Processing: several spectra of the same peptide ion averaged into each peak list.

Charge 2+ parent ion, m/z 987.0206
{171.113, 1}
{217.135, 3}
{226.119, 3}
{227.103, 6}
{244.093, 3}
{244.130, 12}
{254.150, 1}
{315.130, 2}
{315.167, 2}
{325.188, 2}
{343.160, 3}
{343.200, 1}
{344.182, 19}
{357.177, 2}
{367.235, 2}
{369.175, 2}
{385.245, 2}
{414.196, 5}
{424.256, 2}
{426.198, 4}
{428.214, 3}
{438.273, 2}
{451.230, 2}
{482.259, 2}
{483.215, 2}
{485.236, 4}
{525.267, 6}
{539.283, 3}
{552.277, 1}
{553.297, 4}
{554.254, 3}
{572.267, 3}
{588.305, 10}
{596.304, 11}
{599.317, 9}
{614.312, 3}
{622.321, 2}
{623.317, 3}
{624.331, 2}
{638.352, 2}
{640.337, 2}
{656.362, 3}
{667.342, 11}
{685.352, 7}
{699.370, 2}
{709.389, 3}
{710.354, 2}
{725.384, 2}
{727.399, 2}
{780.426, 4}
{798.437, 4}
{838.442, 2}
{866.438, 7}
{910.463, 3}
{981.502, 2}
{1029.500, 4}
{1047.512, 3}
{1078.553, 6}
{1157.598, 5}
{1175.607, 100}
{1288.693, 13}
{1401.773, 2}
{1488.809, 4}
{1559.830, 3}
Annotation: 553.297: y5+, 624.331: y6+, 725.384: y7+, 910.463: y9+, 981.502: y10+, 1078.553: y11+, 1175.607: y12+, 588.305: y12++, 1288.693: y13+, 1401.773: y14+, 1488.809: y15+, 1559.830: y16+, 780.426: y16++, 244.093: b3+, 343.160: b4+, 414.196: b5+, 485.236: b6+, 572.267: b7+, 685.352: b8+, 798.437: b9+, 1157.598: y12-H2O+, 554.254: b7-H2O+, 667.342: b8-H2O+, 315.167: a4+, 171.113: internal VA, 226.119: internal PAG, 244.130: internal SGV, 343.200: internal AASL, 357.177: internal DVAA, 385.245: internal ASLL, 451.230: internal PPAGQ, 552.277: internal PPAGQT
Best match: AGDVAASLLPPAGQTASGVYK
Probability correct: 0.99
Runners-up: none
Molecular formula: C87H141N23O29
Calculated mass: 1972.0266 Da
Explained intensity: 65%
Bond coverage: 13 of 20
Residues the ladder does not order: A1-D3, G13-Q14, S17-K21

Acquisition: Origin (species): Escherichia coli. MS/MS fragmentation: HCD.